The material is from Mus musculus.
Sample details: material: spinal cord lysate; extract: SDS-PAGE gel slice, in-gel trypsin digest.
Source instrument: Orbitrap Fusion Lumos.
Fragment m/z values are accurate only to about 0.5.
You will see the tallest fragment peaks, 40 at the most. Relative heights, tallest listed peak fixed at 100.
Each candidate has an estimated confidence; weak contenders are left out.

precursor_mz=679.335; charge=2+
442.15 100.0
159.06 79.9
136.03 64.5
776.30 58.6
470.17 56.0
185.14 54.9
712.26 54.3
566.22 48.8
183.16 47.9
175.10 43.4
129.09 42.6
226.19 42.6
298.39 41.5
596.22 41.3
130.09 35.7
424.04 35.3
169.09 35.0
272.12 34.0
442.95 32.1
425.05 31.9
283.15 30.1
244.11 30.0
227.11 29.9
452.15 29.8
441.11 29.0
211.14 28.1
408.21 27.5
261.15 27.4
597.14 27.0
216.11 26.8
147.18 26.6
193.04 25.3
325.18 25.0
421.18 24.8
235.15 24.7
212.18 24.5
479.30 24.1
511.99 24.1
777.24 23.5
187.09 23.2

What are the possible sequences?
(-nh3)-QNGWLPISAM(ox)NK
Reliability: 99%
Other candidates: none close

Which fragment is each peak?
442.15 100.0 n/a
159.06 79.9 W immonium
136.03 64.5 n/a
776.30 58.6 y7
470.17 56.0 n/a
185.14 54.9 n/a
712.26 54.3 n/a
566.22 48.8 y5
183.16 47.9 n/a
175.10 43.4 n/a
129.09 42.6 y1-H2O
226.19 42.6 b2
298.39 41.5 n/a
596.22 41.3 n/a
130.09 35.7 n/a
424.04 35.3 n/a
169.09 35.0 n/a
272.12 34.0 n/a
442.95 32.1 n/a
425.05 31.9 n/a
283.15 30.1 b3
244.11 30.0 y2-NH3
227.11 29.9 n/a
452.15 29.8 b4-NH3
441.11 29.0 a4
211.14 28.1 n/a
408.21 27.5 y3
261.15 27.4 y2
597.14 27.0 n/a
216.11 26.8 n/a
147.18 26.6 y1
193.04 25.3 n/a
325.18 25.0 n/a
421.18 24.8 n/a
235.15 24.7 n/a
212.18 24.5 n/a
479.30 24.1 y4
511.99 24.1 n/a
777.24 23.5 y7 M+1
187.09 23.2 n/a

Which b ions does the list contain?
b2 and b3.

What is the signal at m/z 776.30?
The ion at m/z 776.30 is y7, corresponding to the last 7 residues (PISAMNK), charge 1+.